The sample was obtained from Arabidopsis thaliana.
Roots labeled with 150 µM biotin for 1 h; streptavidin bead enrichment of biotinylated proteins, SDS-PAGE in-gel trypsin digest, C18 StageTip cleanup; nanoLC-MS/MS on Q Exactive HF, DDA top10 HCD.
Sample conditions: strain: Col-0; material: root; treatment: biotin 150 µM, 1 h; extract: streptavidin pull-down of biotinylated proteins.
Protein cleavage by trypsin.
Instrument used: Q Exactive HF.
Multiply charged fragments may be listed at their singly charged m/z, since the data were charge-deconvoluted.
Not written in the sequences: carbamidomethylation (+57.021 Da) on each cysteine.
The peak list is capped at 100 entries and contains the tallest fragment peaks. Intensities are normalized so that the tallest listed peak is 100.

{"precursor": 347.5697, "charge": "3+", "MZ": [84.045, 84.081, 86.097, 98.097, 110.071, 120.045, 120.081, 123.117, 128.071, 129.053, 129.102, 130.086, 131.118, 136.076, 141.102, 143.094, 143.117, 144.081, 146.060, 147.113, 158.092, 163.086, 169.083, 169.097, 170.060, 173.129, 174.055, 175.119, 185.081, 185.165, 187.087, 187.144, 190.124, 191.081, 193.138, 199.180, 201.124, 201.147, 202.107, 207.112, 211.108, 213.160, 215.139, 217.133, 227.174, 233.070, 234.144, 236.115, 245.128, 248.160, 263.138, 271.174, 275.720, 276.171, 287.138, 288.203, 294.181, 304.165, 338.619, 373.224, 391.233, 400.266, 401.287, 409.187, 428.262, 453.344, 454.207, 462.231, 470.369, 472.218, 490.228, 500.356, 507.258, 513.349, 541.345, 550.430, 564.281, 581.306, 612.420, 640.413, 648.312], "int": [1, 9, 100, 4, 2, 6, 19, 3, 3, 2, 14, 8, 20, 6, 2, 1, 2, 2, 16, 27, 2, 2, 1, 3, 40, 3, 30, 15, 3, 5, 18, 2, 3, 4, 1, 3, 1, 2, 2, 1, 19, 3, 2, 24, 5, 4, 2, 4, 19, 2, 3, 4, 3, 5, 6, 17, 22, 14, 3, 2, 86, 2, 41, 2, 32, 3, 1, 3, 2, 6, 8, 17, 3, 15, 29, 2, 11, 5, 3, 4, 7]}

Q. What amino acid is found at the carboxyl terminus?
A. Residue: arginine (R).

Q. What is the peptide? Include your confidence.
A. RTLGLVLLR
Match confidence: 99%
Alternative assignments: none found

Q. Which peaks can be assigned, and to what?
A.
- 175.119: y(1)
- 288.203: y(2)
- 401.287: y(3)
- 201.147: y(3)^2+
- 500.356: y(4)
- 428.262: b(4)
- 541.345: b(5)
- 271.174: b(5)^2+
- 640.413: b(6)
- 158.092: y(1)-17
- 400.266: a(4)
- 513.349: a(5)
- 612.420: a(6)
- 86.097: Imm-L/I

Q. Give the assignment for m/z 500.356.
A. The peak at m/z 500.356 is assigned to y(4), which represents the last 4 residues (VLLR), charge 1+.

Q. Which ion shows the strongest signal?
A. m/z 86.097 is identified as Imm-L/I, representing the immonium ion of leucine or isoleucine.

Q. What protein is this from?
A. Small nuclear ribonucleoprotein-associated protein (At4g20440, A0A384KCA8), residues 67 to 75 (not unique: other genes encoding it, 4).

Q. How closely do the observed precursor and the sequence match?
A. Against the calculated m/z of 347.5695, the error is +0.6 ppm.